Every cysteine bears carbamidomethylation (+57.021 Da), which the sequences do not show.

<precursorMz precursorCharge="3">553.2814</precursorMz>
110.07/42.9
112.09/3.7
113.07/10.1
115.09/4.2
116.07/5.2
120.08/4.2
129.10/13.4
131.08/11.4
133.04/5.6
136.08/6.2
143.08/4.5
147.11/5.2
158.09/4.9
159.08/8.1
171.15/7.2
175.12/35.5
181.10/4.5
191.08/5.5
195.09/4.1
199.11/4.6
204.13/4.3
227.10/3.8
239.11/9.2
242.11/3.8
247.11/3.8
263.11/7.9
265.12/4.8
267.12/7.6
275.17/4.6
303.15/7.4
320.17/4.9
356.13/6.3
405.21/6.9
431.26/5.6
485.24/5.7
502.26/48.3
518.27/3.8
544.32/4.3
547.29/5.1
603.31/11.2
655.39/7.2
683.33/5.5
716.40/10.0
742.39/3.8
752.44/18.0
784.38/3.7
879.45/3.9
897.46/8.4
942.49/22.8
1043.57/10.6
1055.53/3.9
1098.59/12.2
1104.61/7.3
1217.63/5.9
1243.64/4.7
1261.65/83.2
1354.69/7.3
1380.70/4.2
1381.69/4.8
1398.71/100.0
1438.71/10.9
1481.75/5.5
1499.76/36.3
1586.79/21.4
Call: ASTHYRPELTPTER - secure, 99%
Mods: none; Mass error: +0.2 ppm; Bond coverage: 12 of 13; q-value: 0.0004; Measured neutral mass: 1656.822 Da
Fragment assignments:
1398.71: y11
1261.65: y10
502.26: y4
110.07: immonium H
1499.76: y12
175.12: y1
942.49: y8
1586.79: y13
1098.59: y9
131.08: a2
603.31: y5
716.40: y6
239.11: int. TH
159.08: b2
1354.69: b12
405.21: y3
136.08: immonium Y
485.24: y4-NH3
1481.75: y12-H2O
320.17: int. YR
158.09: y1-NH3
1381.69: y11-NH3
1243.64: y10-H2O
199.11: int. TP
181.10: int. TP-H2O
1380.70: y11-H2O
1055.53: b9
242.11: b3-H2O
227.10: int. PE
112.09: immonium R-NH3

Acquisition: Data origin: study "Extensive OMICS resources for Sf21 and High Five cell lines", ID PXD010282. The study covers Spodoptera frugiperda and Trichoplusia ni. Protein cleavage by trypsin. Where isotope peaks gave a fragment's charge, it was converted to its singly charged m/z.